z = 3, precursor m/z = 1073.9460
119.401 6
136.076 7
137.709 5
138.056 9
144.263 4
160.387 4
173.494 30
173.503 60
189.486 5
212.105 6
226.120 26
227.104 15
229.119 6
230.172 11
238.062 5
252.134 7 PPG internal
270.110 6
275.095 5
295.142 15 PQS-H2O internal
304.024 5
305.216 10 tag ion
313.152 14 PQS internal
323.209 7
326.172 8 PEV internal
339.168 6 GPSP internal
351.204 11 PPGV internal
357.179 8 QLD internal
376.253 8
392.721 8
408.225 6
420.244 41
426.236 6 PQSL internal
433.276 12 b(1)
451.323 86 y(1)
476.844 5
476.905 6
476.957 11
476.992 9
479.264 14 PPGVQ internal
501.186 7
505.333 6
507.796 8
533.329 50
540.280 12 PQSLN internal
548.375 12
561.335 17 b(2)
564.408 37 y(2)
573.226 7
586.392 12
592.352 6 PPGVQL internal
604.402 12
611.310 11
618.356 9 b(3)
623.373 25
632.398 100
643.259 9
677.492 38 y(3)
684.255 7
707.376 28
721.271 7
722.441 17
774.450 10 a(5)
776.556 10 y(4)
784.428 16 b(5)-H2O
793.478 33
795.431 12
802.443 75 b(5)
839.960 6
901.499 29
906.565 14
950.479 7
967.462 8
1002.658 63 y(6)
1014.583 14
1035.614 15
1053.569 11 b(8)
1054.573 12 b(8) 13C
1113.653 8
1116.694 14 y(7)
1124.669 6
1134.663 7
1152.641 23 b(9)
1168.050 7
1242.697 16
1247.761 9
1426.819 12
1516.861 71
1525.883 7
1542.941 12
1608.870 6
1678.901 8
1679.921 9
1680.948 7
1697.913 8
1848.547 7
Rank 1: (tmtpro)-QQGPSPPGVQLDVAPQSLNPEVLLK(tmtpro), probability 99%
Molecular formula: C132[13C]14H241N33[15N]4O43
Monoisotopic mass: 3218.8160 Da
Cleavages seen: 12 of 24
Organism: Mus musculus
Measured neutral mass: 3218.816 Da
Stretches of unproven order: P4-S5, P6-G8, Q10-L18, P20-E21
Looks chimeric with: (tmtpro)-DIVPGDIVEIAVGDK(tmtpro), charge 2, m/z 1074.62; its peaks: b(2) 533.33, y(3) 623.37, b(3) 632.40, y(4) 722.44, y(5) 793.48, b(6) 901.50, y(6) 906.57, b(7) 1014.58, y(7) 1035.61, b(8) 1113.65, b(9) 1242.70, y(9) 1247.76, b(11) 1426.82, y(12) 1516.86, b(12) 1525.88

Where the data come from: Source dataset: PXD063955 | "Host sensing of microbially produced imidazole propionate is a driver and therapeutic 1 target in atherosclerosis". The origin of the sample is Mus musculus. Enzymatic digestion was performed using trypsin. Instrument = Orbitrap Fusion; fragmentation = HCD.